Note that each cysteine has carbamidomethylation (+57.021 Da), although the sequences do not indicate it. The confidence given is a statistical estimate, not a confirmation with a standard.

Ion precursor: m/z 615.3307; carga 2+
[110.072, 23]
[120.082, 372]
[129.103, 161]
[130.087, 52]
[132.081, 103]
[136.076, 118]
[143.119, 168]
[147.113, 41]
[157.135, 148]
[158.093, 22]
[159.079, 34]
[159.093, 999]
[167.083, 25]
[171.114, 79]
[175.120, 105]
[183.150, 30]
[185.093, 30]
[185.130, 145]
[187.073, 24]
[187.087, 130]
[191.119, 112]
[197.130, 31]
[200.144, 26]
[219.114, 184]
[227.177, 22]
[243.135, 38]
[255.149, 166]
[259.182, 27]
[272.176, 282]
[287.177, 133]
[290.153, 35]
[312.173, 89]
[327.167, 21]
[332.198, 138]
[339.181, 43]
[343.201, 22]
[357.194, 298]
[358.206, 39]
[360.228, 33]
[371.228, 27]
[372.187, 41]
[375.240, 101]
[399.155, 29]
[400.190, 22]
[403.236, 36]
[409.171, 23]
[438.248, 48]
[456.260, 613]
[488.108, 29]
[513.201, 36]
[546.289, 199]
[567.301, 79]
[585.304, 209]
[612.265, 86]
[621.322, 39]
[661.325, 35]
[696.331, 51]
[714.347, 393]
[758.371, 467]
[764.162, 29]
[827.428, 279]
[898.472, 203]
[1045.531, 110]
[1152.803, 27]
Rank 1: LAFAIQ(deam)EPSPR
Conf.: very strong, 99%
Chemical formula: C56H88N14O17
Calculated monoisotopic mass: 1228.6452 Da
Precursor mass error: +1.3 ppm
Backbone bonds with an ion: 8 of 10
Ion assignments: 175.120 -> y1+, 272.176 -> y2+, 456.260 -> y4+, 585.304 -> y5+, 714.347 -> y6+, 827.428 -> y7+, 898.472 -> y8+, 1045.531 -> y9+, 185.130 -> b2+, 332.198 -> b3+, 403.236 -> b4+, 158.093 -> y1-NH3+, 255.149 -> y2-NH3+, 438.248 -> y4-H2O+, 696.331 -> y6-H2O+, 157.135 -> a2+, 375.240 -> a4+, 167.083 -> int PS-H2O, 185.093 -> int PS, 191.119 -> int AF-CO, 219.114 -> int AF, 243.135 -> int IQ(deam), 290.153 -> int AFA, 120.082 -> Imm-F

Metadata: Species sampled: Homo sapiens. Dissociation method: HCD.